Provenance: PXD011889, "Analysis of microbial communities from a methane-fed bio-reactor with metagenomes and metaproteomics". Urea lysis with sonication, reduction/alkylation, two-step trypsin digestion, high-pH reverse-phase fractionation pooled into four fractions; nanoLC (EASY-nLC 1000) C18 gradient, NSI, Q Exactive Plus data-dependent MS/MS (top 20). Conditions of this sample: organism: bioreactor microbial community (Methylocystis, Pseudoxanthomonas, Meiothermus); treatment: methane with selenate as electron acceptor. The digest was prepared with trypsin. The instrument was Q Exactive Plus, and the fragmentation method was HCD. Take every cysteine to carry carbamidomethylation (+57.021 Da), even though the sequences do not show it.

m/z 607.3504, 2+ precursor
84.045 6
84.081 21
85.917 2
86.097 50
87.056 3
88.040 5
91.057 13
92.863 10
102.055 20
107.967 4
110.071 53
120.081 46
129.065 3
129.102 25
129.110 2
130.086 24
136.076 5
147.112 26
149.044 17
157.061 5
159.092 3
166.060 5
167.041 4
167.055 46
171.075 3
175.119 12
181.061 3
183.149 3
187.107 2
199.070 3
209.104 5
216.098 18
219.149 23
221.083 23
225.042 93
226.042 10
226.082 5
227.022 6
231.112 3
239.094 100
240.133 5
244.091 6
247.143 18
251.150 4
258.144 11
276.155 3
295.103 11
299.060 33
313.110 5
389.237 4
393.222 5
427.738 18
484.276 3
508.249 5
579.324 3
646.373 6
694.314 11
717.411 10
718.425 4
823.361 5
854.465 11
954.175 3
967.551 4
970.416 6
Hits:
* VFIHAGSILEK (prob. 99%)
Mods: none
Elemental formula: C57H92N14O15
Calculated mass: 1212.6867 Da
Matched intensity: 44%
Backbone bonds with an ion: 7 of 10
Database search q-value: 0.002
Explained peaks:
147.112: y1
276.155: y2
389.237: y3
646.373: y6
717.411: y7
854.465: y8
427.738: y8²⁺
967.551: y9
484.276: y9²⁺
247.143: b2
129.102: y1-H2O
130.086: y1-NH3
258.144: y2-H2O
219.149: a2
216.098: internal AGS
84.045: Imm-E-H2O
84.081: Imm-K-NH3
86.097: Imm-L/I
102.055: Imm-E
110.071: Imm-H
120.081: Imm-F